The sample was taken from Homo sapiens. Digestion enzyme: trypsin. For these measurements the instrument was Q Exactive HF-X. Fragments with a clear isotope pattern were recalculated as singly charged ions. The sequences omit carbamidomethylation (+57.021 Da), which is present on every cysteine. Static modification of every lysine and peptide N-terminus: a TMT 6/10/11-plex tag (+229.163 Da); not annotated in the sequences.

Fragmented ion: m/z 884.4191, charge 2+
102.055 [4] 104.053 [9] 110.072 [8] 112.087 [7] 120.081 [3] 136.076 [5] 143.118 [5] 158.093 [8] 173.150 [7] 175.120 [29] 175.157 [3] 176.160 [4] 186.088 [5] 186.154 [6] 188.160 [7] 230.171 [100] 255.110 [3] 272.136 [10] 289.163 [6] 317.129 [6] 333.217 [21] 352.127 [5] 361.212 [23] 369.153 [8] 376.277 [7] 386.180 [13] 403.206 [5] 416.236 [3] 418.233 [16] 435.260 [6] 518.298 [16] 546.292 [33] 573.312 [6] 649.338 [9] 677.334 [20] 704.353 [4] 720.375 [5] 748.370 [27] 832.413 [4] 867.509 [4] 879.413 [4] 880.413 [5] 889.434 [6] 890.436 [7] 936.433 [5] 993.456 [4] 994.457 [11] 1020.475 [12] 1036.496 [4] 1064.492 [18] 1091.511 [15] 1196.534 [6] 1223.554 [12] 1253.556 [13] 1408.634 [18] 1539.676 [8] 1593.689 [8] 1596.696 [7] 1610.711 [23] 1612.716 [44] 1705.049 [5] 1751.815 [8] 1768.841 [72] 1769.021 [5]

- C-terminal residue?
  That is arginine (R).

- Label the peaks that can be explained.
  {"whole tag": 230.171, "b3": 546.292, "y1": 175.120, "b5": 748.370, "b1": 361.212, "a1": 333.217, "b4": 677.334, "b9": 1064.492, "b2": 418.233, "a3": 518.298, "y11": 1091.511, "y3-NH3": 386.180, "y10": 1020.475, "y2-NH3": 272.136, "a4": 649.338, "Imm-M": 104.053, "y1-NH3": 158.093, "Imm-R-NH3": 112.087, "internal GQM": 317.129, "y2": 289.163, "y5": 573.312, "y9": 889.434, "y3": 403.206, "a5": 720.375, "b7": 936.433, "internal GQ": 186.088, "b8": 993.456, "a9": 1036.496, "b6": 879.413, "y6": 704.353, "y8": 832.413}

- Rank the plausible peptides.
  MGQMAMGGAMGINNR (almost certain)